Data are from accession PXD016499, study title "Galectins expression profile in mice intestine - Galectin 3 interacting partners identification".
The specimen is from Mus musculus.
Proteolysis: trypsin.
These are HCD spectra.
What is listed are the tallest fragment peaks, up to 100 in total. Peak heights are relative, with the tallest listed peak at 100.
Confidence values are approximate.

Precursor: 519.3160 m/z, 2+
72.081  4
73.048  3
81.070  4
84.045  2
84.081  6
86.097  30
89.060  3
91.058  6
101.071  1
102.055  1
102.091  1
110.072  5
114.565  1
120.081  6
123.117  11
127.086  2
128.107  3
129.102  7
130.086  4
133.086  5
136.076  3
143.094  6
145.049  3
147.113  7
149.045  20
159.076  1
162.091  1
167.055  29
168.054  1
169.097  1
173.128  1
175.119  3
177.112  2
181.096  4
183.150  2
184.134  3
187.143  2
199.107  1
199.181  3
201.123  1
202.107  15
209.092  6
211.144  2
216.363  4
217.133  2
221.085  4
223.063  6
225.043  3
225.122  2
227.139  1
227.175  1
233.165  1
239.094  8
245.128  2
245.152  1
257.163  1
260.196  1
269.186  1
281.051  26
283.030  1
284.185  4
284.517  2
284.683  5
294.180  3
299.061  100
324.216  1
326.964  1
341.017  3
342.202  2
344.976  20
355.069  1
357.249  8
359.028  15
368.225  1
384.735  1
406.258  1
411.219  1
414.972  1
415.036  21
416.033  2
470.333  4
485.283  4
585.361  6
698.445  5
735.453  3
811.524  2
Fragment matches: 147.113 is y1, 260.196 is y2, 357.249 is y3, 470.333 is y4, 585.361 is y5, 698.445 is y6, 811.524 is y7, 129.102 is y1-H2O, 130.086 is y1-NH3, 209.092 is b2-H2O, 102.055 is a1, 199.107 is a2, 84.045 is imm E-H2O, 84.081 is imm K-NH3, 86.097 is imm L/I
Peptide: EPILDLPLK (0.90)
Formula: C49H84N10O14 | Monoisotopic mass: 1036.6168 Da | Bonds covered: 7 of 8 | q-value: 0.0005 | Source protein: Type II inositol 1,4,5-trisphosphate 5-phosphatase (Inpp5b, Q8K337) | Protein positions: 796-804 | Order not fixed by the main ion series: E1-P2